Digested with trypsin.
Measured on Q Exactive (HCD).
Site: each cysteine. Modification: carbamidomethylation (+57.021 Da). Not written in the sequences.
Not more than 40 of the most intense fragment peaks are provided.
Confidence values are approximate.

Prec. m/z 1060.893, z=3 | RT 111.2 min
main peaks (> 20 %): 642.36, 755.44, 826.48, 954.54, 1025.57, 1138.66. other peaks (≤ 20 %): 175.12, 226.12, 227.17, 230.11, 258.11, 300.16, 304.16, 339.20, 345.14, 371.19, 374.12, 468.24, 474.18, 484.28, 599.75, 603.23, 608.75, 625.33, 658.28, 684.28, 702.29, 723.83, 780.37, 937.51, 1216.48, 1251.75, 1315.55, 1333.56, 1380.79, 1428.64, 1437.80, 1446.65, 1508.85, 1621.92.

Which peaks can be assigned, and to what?
y1 (175.12), y2 (304.16), y5 (642.36), y6 (755.44), y7 (826.48), y8 (954.54), y9 (1025.57), y10 (1138.66), y11 (1251.75), y12 (1380.79), y13 (1437.80), y14 (1508.85), y15 (1621.92), b2 (230.11), b3 (345.14), b4 (474.18), b5 (603.23), b6 (702.29), b14 (1446.65), y5-NH3 (625.33), y8-NH3 (937.51), b6-H2O (684.28), b12-H2O (1216.48), b14-H2O (1428.64), internal-PQ (226.12), internal-II (227.17), internal-AGE (258.11), internal-GEI (300.16), internal-LPQ (339.20), internal-QLE (371.19), internal-DEE (374.12), internal-PQLE (468.24)

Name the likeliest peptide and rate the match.
TQDEEVGDGTTTVIILAGEILAQALPQLER (confidence 99%)

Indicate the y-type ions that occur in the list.
y1, y2, y5, y6, y7, y8, y9, y10, y11, y12, y13, y14 and y15.

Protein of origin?
T-complex protein 1 subunit gamma (MMYC01_209665, A0A175VQT4), residues 85 to 114.

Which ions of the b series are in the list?
b2, b3, b4, b5, b6 and b14.

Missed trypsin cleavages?
None present.